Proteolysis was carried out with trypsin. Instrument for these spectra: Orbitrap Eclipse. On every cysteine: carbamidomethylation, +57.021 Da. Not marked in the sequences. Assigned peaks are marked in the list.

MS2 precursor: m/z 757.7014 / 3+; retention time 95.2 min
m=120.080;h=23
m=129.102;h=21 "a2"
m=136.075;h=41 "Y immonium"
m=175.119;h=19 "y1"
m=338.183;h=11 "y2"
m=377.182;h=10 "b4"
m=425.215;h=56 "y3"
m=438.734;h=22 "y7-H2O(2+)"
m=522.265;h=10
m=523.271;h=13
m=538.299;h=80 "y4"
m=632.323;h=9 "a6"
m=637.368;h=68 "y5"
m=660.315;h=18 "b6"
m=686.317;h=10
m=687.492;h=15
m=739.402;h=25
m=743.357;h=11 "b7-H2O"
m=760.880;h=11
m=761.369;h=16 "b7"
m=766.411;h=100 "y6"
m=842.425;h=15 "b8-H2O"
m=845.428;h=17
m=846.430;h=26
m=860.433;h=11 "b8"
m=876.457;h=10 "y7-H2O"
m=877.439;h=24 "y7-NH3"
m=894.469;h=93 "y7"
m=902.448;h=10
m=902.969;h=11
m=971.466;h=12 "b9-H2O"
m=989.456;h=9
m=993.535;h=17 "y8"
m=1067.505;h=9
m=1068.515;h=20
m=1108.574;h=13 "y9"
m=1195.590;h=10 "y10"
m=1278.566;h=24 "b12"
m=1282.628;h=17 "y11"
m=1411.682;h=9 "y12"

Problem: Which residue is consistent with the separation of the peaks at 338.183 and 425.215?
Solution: The residue mass of serine (S) is 87.032, which matches the gap of 87.032.

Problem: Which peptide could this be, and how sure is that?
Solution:
- GVYGPWTVESSDVQEVISYR - 0.99

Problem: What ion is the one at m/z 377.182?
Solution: m/z 377.182 = b4; the first 4 residues (GVYG), charge 1+.

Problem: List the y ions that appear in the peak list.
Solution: y1, y2, y3, y4, y5, y6, y7, y8, y9, y10, y11 and y12.

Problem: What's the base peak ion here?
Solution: Assignment for m/z 766.411: y6, i.e. the last 6 residues (EVISYR), charge 1+.